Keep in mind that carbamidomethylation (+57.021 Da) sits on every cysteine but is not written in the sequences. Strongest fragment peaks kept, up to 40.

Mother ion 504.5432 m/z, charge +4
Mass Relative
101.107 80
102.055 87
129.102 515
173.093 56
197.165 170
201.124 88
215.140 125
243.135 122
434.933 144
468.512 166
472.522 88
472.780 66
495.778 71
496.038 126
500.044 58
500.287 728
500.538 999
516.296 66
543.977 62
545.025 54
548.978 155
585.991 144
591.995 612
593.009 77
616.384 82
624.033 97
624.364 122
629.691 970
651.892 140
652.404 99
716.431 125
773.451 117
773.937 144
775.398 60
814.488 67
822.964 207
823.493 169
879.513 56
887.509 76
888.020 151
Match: KLEVNEAELLRRRNFK
Probability correct: 0.90
Modifications: none
Chemical formula: C88H151N29O25
Precursor error: +0.1 ppm
Bond coverage: 5 of 15
From protein: Caveolae-associated protein 1 (CAVIN1, Q6NZI2)
Protein positions: 137-152
Species: Homo sapiens
Precursor neutral mass: 2014.144 Da
Order not fixed by the main ion series: V4-E6, E8-K16
Peak annotations: 500.538 is prec-NH3++++ M+1, 629.691 is y15+++, 500.287 is prec-NH3++++, 591.995 is y14+++, 129.102 is y1-H2O, 822.964 is y13++, 548.978 is y13+++, 434.933 is y10+++, 651.892 is y10++, 215.140 is internal LE-CO, 243.135 is internal LE, 472.522 is y15++++, 102.055 is immonium E, 616.384 is y9++, 101.107 is a1, 500.044 is prec-H2O++++

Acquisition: organism=Homo sapiens. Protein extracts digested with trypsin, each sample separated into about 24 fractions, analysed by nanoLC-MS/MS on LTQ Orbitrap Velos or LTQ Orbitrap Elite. Enzyme used for proteolysis: trypsin. Frag. method: HCD.